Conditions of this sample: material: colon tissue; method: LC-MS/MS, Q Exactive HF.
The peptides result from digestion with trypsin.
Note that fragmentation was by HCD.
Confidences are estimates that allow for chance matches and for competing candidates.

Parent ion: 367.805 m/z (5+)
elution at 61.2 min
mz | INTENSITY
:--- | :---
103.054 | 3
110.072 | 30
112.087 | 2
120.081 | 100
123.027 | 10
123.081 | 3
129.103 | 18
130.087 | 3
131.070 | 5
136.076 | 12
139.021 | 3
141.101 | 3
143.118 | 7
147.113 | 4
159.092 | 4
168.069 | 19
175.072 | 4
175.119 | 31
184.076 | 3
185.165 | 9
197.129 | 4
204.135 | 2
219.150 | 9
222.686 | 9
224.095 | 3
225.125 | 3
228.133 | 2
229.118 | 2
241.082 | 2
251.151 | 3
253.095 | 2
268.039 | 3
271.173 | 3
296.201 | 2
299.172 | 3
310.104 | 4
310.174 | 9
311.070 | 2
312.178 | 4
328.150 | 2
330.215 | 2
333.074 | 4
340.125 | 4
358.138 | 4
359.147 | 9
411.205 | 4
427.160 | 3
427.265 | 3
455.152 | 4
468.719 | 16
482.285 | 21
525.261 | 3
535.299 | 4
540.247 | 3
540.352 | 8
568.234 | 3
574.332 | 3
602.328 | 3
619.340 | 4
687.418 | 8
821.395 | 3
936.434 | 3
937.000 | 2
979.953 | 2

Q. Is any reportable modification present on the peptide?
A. No modifications to list.

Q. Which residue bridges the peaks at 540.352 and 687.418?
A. Peak-to-peak difference 147.066; matches phenylalanine (F), residue mass 147.068.

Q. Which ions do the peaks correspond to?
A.
175.119  y(1)
312.178  y(2)
482.285  y(4)
619.340  y(5)
310.174  y(5)++
821.395  y(7)
411.205  y(7)++
936.434  y(8)
468.719  y(8)++
525.261  y(9)++
540.352  b(6)
687.418  b(7)
141.101  b(3)-H2O++
228.133  int. GLG
229.118  int. ID
251.151  int. HL
253.095  int. DH
299.172  int. GLGA
340.125  int. SDH
455.152  int. DSDH
110.072  immonium H
112.087  immonium R-NH3
120.081  immonium F

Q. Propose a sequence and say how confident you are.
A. LKGLGAFVIDSDHLGHR
Confidence in the match: 99%

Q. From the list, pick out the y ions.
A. y1, y2, y4, y5, y7, y8 and y9.

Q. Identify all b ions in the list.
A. b6 and b7.